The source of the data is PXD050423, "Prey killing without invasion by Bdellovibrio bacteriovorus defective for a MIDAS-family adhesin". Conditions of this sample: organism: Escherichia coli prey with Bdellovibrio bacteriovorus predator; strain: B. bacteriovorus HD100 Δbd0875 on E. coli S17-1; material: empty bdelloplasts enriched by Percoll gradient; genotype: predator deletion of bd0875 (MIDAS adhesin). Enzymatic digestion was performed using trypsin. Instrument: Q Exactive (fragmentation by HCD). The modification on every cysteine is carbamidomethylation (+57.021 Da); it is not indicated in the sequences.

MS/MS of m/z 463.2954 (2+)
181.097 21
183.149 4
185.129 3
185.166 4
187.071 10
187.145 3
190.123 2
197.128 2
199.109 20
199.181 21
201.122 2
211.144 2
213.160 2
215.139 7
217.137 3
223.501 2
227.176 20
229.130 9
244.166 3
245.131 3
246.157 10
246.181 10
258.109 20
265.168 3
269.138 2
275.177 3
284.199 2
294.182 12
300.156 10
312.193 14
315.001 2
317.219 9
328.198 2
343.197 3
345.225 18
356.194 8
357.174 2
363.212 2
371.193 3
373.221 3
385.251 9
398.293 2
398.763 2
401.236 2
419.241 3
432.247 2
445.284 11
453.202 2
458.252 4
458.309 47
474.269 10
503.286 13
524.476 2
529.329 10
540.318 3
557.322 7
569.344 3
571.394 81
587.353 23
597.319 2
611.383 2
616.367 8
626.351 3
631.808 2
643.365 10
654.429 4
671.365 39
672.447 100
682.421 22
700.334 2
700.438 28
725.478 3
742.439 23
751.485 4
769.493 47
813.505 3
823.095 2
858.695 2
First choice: GVPTLLVAR
Assignment confidence: very strong
Modifications: none
Formula: C42H76N12O11
Calculated monoisotopic mass: 924.5757 Da
Error: +0.6 ppm
Explained intensity: 55%
Cleavages seen: 6 of 8
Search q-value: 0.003
Observed mass: 924.576 Da
Peptide ends: one end was not made by the enzyme
Order taken from the database: G1-V2, A8-R9
Assignments:
672.45  y6
571.39  y5
769.49  y7
458.31  y4
199.18  internal-LL-CO
181.10  internal-PT-H2O
227.18  internal-LL
199.11  internal-PT
345.23  y3
312.19  internal-PTL
294.18  internal-PTL-H2O
246.16  y2
385.25  y7 2+
229.13  y2-NH3
215.14  internal-TL
654.43  y6-H2O
185.17  internal-LV-CO
187.15  internal-TL-CO
328.20  y3-NH3
284.20  internal-LVA
197.13  internal-VP
213.16  internal-LV